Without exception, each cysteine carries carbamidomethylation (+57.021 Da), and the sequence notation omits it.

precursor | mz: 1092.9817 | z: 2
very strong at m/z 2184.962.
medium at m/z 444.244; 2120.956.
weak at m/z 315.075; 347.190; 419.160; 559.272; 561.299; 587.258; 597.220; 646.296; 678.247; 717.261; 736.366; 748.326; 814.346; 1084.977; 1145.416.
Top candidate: TYCGNVGVQYM[Oxidation]HISDPAEK
P(correct): 60%
Observed mass: 2183.949 Da
Peak annotations:
  347.190 y3
  444.244 y4
  559.272 y5
  646.296 y6
  678.247 b6-17
  2184.962 prec

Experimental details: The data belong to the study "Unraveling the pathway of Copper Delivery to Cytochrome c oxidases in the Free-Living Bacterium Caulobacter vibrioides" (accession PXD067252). In terms of species, the sample is from Caulobacter vibrioides NA1000. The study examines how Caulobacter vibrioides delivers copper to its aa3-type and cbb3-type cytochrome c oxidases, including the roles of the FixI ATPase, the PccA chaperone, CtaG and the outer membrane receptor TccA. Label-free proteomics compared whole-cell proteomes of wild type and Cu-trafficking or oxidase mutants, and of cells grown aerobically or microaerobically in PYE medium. Sample details: strain: NA1000; material: whole cells. The proteins underwent trypsin digestion. The measurements were made on timsTOF Pro.